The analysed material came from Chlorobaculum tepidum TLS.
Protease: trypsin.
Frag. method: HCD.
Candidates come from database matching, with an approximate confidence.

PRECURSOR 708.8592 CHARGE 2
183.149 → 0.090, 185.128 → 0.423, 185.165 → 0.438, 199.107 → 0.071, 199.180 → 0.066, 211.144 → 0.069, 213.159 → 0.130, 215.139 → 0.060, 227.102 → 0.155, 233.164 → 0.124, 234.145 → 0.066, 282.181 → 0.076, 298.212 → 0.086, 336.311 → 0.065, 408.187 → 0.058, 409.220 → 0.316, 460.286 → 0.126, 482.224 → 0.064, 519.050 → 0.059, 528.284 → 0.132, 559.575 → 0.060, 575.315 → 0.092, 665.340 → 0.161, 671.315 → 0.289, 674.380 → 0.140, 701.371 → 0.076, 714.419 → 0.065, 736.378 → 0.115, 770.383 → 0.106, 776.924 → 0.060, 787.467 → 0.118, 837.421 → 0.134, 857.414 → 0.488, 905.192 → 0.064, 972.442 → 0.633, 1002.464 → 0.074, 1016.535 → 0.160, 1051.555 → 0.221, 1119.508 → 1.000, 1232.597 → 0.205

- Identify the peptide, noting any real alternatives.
  ALIFDSVFDAYR 0.99

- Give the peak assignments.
  y3 409.220, y5 671.315, y6 770.383, y7 857.414, y8 972.442, y9 1119.508, y10 1232.597, b2 185.128, b3 298.212

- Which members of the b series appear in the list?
  b2 and b3.

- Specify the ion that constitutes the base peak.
  At m/z 1119.508 the ion is y9, which denotes the last 9 residues (FDSVFDAYR), charge 1+.